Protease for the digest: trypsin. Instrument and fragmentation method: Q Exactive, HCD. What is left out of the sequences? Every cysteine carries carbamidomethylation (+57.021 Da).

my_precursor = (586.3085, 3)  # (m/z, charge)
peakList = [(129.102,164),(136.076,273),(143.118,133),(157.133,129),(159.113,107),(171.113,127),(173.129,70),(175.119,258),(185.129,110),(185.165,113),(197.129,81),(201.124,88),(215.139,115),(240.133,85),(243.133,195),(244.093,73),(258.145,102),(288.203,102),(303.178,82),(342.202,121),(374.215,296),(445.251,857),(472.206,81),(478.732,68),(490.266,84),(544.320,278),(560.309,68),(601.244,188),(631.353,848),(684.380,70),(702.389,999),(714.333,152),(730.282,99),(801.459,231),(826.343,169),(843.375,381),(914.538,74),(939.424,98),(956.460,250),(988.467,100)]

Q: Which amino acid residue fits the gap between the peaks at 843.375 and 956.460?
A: That is a gap of 113.085, so it matches leucine or isoleucine (L/I) (residue mass 113.084).

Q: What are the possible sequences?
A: IENDELELVASVAAQR
P(correct): 99%

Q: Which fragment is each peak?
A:
y7: 702.389
y4: 445.251
y6: 631.353
b7: 843.375
y3: 374.215
y5: 544.320
y1: 175.119
b8: 956.460
y8: 801.459
b2: 243.133
b5: 601.244
b7-NH3: 826.343
b6: 714.333
int. VA-CO: 143.118
int. VA: 171.113
int. ELV: 342.202
a2: 215.139
int. VAS: 258.145
b8-NH3: 939.424
int. VAS-H2O: 240.133
y2: 303.178
b4: 472.206
y9: 914.538
int. EN: 244.093
y7-H2O: 684.380

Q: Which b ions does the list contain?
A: b2, b4, b5, b6, b7 and b8.